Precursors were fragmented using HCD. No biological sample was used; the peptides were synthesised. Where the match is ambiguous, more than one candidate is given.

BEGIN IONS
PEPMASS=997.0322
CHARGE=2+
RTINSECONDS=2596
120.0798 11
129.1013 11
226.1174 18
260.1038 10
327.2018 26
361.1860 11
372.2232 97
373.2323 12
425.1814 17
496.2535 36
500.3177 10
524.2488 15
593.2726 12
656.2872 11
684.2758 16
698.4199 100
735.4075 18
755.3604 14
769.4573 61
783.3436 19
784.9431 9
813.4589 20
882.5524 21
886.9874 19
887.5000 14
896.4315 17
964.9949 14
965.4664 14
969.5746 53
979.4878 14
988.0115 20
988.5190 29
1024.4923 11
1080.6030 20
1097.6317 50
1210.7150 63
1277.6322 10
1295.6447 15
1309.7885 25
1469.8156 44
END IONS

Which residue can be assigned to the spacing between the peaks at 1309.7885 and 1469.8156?
Observed difference: 160.0271. Matching residue: cysteine (C) with carbamidomethylation. Residue mass: 160.0306.

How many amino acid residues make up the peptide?
18 residues long.

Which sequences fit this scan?
#1 YGFGVC[Carbamidomethyl]VIQSIAPTKPQK, probability 99%

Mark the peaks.
immonium F 120.08
y1-H2O 129.10
internal PQ 226.12
internal VC[Carbamidomethyl] 260.10
internal PTK 327.20
internal GFGV 361.19
y3 372.22
b4 425.18
a5 496.25
y4 500.32
b5 524.25
a6 656.29
b6 684.28
y6 698.42
y13++ 735.41
y7 769.46
b7 783.34
y14++ 784.94
y15++ 813.46
y8 882.55
y16++ 886.99
b8 896.43
y9 969.57
parent-NH3++ 988.52
b9 1024.49
y10-NH3 1080.60
y10 1097.63
y11 1210.72
b12-H2O 1277.63
b12 1295.64
y12 1309.79
y13 1469.82

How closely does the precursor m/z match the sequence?
m/z calculated: 997.0324. Resulting error: -0.2 ppm.

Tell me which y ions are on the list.
y3, y4, y6, y7, y8, y9, y10, y11, y12, y13, y14, y15 and y16.

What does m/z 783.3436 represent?
Ion: b7. m/z: 783.3436. Corresponds to the first 7 residues (YGFGVCV), charge 1+.